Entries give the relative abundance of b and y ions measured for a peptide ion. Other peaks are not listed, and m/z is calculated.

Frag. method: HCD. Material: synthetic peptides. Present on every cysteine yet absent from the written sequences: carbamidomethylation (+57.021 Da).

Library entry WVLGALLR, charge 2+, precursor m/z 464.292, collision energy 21
```
175.119 16 y1
286.155 421 b2
288.203 8 y2
321.719 19 y6²⁺
399.239 45 b3
401.287 19 y3
472.324 26 y4
527.298 6 b5
529.346 260 y5
640.382 3 b6
642.430 999 y6
741.498 86 y7
```

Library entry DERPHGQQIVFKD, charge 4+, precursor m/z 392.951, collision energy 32
```
134.045 56 y1
245.077 27 b2
254.642 20 y4²⁺
262.140 572 y2
274.128 17 b7³⁺
318.148 88 b5²⁺
346.659 104 b6²⁺
401.178 108 b3
409.208 426 y3
410.688 710 b7²⁺
474.718 999 b8²⁺
498.231 22 b4
508.277 230 y4
531.260 31 b9²⁺
621.361 11 y5
635.290 202 b5
692.311 119 b6
820.370 160 b7
948.428 27 b8
```

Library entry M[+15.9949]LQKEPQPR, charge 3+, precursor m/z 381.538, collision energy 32
```
136.589 16 y2²⁺
175.119 243 y1
249.145 188 y4²⁺
259.144 7 b4²⁺
261.127 34 b2
272.172 764 y2
377.714 27 y6²⁺
389.185 51 b3
400.230 137 y3
497.283 999 y4
498.285 233 y8²⁺
517.280 12 b4
626.326 166 y5
646.323 29 b5
754.421 83 y6
```

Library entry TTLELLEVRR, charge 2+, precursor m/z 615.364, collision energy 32
```
175.119 999 y1
203.103 477 b2
316.187 135 b3
331.220 51 y2
336.711 42 y5²⁺
393.253 651 y6²⁺
430.288 359 y3
445.229 419 b4
457.775 144 y7²⁺
514.317 576 y8²⁺
558.313 147 b5
559.331 317 y4
564.840 382 y9²⁺
671.397 54 b6
672.415 454 y5
785.499 375 y6
800.440 88 b7
914.542 327 y7
1027.626 298 y8
1055.609 449 b9
```

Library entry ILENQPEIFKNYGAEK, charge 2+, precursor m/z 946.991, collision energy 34
```
147.113 228 y1
227.175 610 b2
276.155 62 y2
347.193 91 y3
356.218 229 b3
404.214 250 y4
470.261 165 b4
567.277 172 y5
598.320 158 b5
648.335 145 y11²⁺
681.320 475 y6
809.415 291 y7
809.417 291 b14²⁺
833.907 65 y14²⁺
890.449 72 y15²⁺
956.484 279 y8
1069.568 175 y9
1198.610 101 y10
1295.663 999 y11
```

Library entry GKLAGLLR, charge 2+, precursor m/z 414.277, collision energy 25
```
175.119 46 y1
186.124 545 b2
265.176 2 y5²⁺
288.203 20 y2
299.208 186 b3
321.719 14 y6²⁺
370.245 92 b4
385.766 59 y7²⁺
401.287 23 y3
427.266 7 b5
458.309 336 y4
529.346 754 y5
540.350 9 b6
642.430 999 y6
653.434 12 b7
```

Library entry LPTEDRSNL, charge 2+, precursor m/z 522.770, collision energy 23
```
132.102 14 y1
211.144 78 b2
246.145 5 y2
312.192 19 b3
417.701 47 y7²⁺
441.234 13 b4
457.222 96 b8²⁺
466.228 999 y8²⁺
489.278 14 y4
556.261 7 b5
604.305 39 y5
712.362 3 b6
733.348 46 y6
799.394 12 b7
834.395 187 y7
913.437 7 b8
931.448 76 y8
```

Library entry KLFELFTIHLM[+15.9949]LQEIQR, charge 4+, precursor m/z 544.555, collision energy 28
```
175.119 83 y1
208.634 24 y3²⁺
242.186 24 b2
259.652 11 b4²⁺
303.178 234 y2
337.185 13 y5²⁺
389.255 39 b3
389.729 5 b6²⁺
416.262 312 y3
440.252 15 b7²⁺
463.925 16 b11³⁺
501.620 11 b12³⁺
515.613 5 y12³⁺
518.297 201 b4
545.304 999 y4
565.324 54 b9²⁺
587.320 4 b14³⁺
592.316 102 y9²⁺
621.866 98 b10²⁺
631.381 333 b5
648.858 64 y10²⁺
673.363 100 y5
695.384 535 b11²⁺
699.382 220 y11²⁺
751.926 203 b12²⁺
772.916 136 y12²⁺
778.450 57 b6
786.447 21 y6
815.955 71 b13²⁺
829.458 17 y13²⁺
879.497 13 b7
880.476 72 b14²⁺
933.482 19 y7
992.582 16 b8
1046.566 20 y8
1129.641 13 b9
1183.625 4 y9
```

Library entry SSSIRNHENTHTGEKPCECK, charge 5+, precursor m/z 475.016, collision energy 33
```
147.113 110 y1
175.071 339 b2
307.143 406 y2
347.138 494 y5²⁺
391.699 67 b7²⁺
411.186 116 y6²⁺
415.850 57 y10³⁺
436.186 82 y3
456.220 59 b8²⁺
487.547 44 y12³⁺
504.218 301 y8²⁺
513.242 64 b9²⁺
554.742 578 y9²⁺
563.765 112 b10²⁺
576.247 48 y14³⁺
596.217 230 y4
614.262 212 y15³⁺
623.271 188 y10²⁺
645.331 115 b6
666.295 63 y16³⁺
693.269 999 y5
730.816 139 y12²⁺
795.338 66 y13²⁺
821.364 89 y6
1007.428 108 y8
1108.476 61 y9
```

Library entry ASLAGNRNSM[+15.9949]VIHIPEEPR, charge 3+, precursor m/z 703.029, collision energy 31
```
159.076 43 b2
175.119 115 y1
272.172 489 y2
343.198 30 b4
401.214 41 y3
436.223 37 b9²⁺
439.230 69 y7²⁺
495.772 30 y8²⁺
509.740 106 b10²⁺
559.275 102 b11²⁺
615.817 30 b12²⁺
627.310 999 y5
662.340 27 y11²⁺
684.346 671 b13²⁺
740.394 217 y6
740.888 187 b14²⁺
854.433 41 y14²⁺
871.438 40 b9
877.453 308 y7
882.944 99 y15²⁺
918.457 273 b17²⁺
918.463 273 y16²⁺
966.983 32 b18²⁺
975.005 33 y17²⁺
990.537 62 y8
1018.473 72 b10
1117.542 105 b11
1230.626 249 b12
```

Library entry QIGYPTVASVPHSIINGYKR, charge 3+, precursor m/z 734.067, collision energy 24
```
175.119 173 y1
242.150 460 b2
299.171 115 b3
462.235 207 b4
523.299 118 y4
592.830 144 y10²⁺
721.399 144 y13²⁺
725.888 161 b14²⁺
759.404 75 b7
770.933 85 y14²⁺
830.441 119 b8
869.984 999 y16²⁺
951.515 130 y17²⁺
980.026 354 y18²⁺
1184.653 119 y10
```